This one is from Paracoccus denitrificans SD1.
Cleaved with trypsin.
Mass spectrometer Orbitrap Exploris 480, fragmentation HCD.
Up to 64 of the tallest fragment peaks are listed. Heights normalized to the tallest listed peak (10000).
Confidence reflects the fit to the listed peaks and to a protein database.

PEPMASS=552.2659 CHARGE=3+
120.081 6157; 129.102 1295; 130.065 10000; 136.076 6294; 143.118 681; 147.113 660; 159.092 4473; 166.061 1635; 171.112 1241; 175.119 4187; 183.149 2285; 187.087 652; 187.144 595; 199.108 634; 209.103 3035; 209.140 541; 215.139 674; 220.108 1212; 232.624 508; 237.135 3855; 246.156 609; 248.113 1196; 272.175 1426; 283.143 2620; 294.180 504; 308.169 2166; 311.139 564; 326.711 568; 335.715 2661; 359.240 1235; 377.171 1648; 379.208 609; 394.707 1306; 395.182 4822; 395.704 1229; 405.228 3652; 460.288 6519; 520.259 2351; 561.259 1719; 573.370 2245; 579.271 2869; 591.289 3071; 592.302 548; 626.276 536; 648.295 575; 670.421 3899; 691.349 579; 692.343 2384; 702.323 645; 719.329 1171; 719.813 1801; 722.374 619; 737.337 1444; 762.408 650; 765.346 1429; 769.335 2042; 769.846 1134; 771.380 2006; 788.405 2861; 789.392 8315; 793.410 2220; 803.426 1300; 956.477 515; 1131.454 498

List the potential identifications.
HAWPSWTPTAN(deam)MVR
ID confidence: 0.99

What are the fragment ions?
175.12 (y(1)) | 405.23 (y(3)) | 520.26 (y(4)) | 591.29 (y(5)) | 692.34 (y(6)) | 789.39 (y(7)) | 209.10 (b(2)) | 395.18 (b(3)) | 579.27 (b(5)) | 765.35 (b(6)) | 771.38 (y(7)-H2O) | 377.17 (b(3)-H2O) | 561.26 (b(5)-H2O) | 159.09 (immonium W)

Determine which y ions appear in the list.
y1, y3, y4, y5, y6 and y7.

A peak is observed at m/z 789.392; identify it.
The signal at m/z 789.392 corresponds to y(7), namely the last 7 residues (PTANMVR), charge 1+.

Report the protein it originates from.
ErfK/YbiS/YcfS/YnhG family protein (Pden_0807, A1B075), residues 119 to 132.